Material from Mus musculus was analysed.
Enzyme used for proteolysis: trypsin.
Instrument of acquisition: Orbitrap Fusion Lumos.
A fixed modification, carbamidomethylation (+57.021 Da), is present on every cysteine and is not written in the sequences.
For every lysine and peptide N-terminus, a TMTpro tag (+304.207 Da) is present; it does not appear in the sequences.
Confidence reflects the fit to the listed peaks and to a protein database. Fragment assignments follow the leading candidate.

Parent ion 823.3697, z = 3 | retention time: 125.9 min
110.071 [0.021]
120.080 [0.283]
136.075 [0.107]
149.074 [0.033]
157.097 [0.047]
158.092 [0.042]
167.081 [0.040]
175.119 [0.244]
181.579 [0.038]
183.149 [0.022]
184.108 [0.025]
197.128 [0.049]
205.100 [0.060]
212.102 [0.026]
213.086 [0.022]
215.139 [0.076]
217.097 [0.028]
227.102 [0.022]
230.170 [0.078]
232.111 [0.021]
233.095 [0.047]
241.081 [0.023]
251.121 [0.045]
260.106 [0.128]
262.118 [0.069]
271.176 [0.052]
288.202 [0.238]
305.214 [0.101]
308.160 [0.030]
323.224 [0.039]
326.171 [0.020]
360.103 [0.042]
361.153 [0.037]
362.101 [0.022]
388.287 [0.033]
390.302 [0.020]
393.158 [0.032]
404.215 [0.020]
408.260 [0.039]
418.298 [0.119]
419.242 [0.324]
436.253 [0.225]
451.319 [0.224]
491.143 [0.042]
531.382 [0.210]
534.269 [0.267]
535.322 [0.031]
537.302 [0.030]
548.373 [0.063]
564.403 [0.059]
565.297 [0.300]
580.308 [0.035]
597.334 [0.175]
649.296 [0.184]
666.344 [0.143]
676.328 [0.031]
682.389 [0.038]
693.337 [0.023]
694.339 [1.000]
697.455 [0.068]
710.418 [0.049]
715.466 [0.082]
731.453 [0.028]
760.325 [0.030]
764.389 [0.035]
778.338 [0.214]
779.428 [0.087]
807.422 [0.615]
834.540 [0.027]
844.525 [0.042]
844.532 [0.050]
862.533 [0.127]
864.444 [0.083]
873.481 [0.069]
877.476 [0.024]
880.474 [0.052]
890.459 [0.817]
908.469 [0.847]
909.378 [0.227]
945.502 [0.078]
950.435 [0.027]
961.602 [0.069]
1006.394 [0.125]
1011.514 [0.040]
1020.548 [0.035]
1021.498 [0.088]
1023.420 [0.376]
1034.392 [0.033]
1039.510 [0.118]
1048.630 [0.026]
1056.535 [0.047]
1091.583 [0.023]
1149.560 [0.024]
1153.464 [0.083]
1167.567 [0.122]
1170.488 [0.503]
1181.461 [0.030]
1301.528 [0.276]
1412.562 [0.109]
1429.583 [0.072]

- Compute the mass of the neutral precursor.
  By the relation M = (m/z − 1.00728) × 3, M is 2467.087 Da.

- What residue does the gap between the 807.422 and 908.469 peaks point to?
  Delta = 101.047; match: threonine (T) (residue mass 101.048).

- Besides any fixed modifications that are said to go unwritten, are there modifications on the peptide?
  The answer is no.

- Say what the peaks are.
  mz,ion
120.080,imm. F
158.092,y(1)-NH3
175.119,y(1)
197.128,int LT-H2O
205.100,int TM-CO
215.139,int LT
232.111,int MQ-CO
233.095,int TM
260.106,int MQ
262.118,int FN
271.176,y(2)-NH3
288.202,y(2)
305.214,whole tag
360.103,int EDD
361.153,int TMQ
362.101,int DDM
393.158,int MFN
408.260,a(1)
419.242,y(3)
436.253,b(1)
491.143,int MEDD
534.269,y(4)
537.302,a(2)
565.297,b(2)
649.296,y(5)
666.344,a(3)
676.328,b(3)-H2O
694.339,b(3)
760.325,y(6)-H2O
778.338,y(6)
779.428,a(4)
807.422,b(4)
880.474,a(5)
890.459,b(5)-H2O
908.469,b(5)
909.378,y(7)
1006.394,y(8)-NH3
1011.514,a(6)
1021.498,b(6)-H2O
1023.420,y(8)
1039.510,b(6)
1149.560,b(7)-H2O
1153.464,y(9)-NH3
1167.567,b(7)
1170.488,y(9)
1301.528,y(10)
1412.562,y(11)-NH3
1429.583,y(11)

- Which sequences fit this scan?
  MEELTMQMFNMEDDMLR
Probability correct: 99%

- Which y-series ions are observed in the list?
  y1, y2, y3, y4, y5, y6, y7, y8, y9, y10 and y11.